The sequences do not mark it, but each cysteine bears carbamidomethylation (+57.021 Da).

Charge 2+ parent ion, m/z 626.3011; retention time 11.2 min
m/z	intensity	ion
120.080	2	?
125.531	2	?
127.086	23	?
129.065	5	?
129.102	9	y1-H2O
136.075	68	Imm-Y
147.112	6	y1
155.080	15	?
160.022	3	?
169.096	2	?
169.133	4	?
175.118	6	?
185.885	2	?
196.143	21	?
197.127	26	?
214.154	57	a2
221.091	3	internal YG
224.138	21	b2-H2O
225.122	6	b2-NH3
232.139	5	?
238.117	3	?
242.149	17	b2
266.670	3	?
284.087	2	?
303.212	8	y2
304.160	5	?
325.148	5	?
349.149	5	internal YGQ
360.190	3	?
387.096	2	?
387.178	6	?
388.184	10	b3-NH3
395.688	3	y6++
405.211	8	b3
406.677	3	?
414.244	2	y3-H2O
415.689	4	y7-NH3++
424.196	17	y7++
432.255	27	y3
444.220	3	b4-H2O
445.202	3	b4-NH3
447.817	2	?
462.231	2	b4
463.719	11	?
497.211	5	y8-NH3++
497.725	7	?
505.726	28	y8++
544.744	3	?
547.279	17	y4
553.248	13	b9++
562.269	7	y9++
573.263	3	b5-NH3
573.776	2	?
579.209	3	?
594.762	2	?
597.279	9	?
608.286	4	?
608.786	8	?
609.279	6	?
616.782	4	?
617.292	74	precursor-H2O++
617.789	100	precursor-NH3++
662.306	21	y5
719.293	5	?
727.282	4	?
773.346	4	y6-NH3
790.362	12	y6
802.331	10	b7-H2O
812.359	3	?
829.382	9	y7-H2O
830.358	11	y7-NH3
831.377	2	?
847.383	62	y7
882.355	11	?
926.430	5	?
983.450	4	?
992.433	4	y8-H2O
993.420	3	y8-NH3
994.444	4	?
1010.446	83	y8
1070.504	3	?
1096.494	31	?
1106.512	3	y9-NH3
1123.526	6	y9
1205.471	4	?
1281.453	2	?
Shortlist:
1. QLYGQDDERK - near certain
Mods: none | Formula: C52H82N16O20 | Precursor error: -1.2 ppm | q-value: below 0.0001 | Source protein: Prion-like (glutamine/asparagine-rich) domain bearing protein pqn-59 (pqn-59, O61708) | Residues the ladder does not order: none

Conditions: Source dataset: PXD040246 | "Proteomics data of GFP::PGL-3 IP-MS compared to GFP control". The biological material was derived from Caenorhabditis elegans. Sample conditions: material: embryos; treatment: heat stress (26 °C); extract: GFP-Trap immunoprecipitation. Protein cleavage by trypsin. Instrument used: Orbitrap Exploris 480. Fragmentation used: HCD.